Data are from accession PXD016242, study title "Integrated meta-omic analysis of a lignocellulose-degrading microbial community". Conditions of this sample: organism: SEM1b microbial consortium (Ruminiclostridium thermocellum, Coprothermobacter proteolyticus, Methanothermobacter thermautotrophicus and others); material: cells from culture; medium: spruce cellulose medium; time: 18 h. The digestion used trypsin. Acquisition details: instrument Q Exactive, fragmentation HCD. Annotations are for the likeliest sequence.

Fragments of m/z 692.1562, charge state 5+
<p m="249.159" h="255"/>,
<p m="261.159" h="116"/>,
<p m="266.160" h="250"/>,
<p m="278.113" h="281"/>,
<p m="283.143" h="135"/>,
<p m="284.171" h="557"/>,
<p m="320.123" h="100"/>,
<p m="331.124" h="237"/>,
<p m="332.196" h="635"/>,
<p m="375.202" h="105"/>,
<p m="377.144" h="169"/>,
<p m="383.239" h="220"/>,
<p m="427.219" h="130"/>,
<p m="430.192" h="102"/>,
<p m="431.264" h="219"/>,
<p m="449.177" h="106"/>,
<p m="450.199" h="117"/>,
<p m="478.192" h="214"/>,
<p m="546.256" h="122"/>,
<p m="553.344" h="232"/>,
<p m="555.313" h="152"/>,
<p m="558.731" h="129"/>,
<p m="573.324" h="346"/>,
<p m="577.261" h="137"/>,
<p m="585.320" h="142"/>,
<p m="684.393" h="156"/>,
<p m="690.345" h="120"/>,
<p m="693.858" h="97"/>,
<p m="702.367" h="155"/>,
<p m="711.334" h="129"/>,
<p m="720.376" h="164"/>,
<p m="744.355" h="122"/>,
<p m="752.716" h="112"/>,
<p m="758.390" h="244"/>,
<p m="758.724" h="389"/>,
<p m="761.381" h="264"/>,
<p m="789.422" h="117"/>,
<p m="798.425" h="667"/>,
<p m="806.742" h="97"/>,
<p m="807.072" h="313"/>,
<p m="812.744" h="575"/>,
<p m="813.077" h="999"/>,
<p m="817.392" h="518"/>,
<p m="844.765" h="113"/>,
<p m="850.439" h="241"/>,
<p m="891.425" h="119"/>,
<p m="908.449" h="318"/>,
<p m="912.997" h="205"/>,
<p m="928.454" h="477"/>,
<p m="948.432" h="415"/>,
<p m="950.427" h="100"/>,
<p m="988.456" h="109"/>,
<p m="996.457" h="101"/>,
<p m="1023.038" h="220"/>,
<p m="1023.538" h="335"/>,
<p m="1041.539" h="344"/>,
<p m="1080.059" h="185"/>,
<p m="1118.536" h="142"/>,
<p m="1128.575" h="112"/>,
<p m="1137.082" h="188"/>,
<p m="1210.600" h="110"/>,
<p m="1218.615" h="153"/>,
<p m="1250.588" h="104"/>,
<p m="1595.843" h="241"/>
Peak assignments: 284.171 is y2 +HK; 383.239 is y3 +V; 553.344 is y5 +GI; 928.454 is y8 +DEM; 1041.539 is y9 +L; 585.320 is y10 2+ +K; 1595.843 is y14; 798.425 is y14 2+; 912.997 is y16 2+ +TK; 1023.038 is y18 2+ +GY; 1080.059 is y19 2+ +N; 720.376 is y19 3+; 1137.082 is y20 2+ +N; 758.390 is y20 3+; 1218.615 is y21 2+ +Y; 812.744 is y21 3+; 850.439 is y22 3+ +L; 332.196 is b3 +AFI; 431.264 is b4 +V; 761.381 is b7 +TDN; 908.449 is b8 +F; 266.160 is y2-H2O; 789.422 is y14-H2O 2+; 1128.575 is y20-NH3 2+; 744.355 is b7-NH3; 891.425 is b8-NH3; 261.159 is internal FI; 278.113 is internal YN; 331.124 is internal TDN; 375.202 is internal NFL; 377.144 is internal DNF; 427.219 is internal PITD; 430.192 is internal VTDN; 449.177 is internal YNNG; 478.192 is internal TDNF; 555.313 is internal PITDK; 758.724 is y20 3+ isotope; 813.077 is y21 3+ isotope; 1023.538 is y18 2+ isotope
Putative peptide: AFIVTDNFLYNNGYTKPITDKLDEMGIVHK - 0.99
Elemental formula: C158H242N38O47S; Monoisotopic mass: 3455.7435 Da; Bond coverage: 16 of 29; Protein match: Aldehyde-alcohol dehydrogenase (Cthe_0423, A3DCI2); Location: 489-518; Neutral mass: 3455.745 Da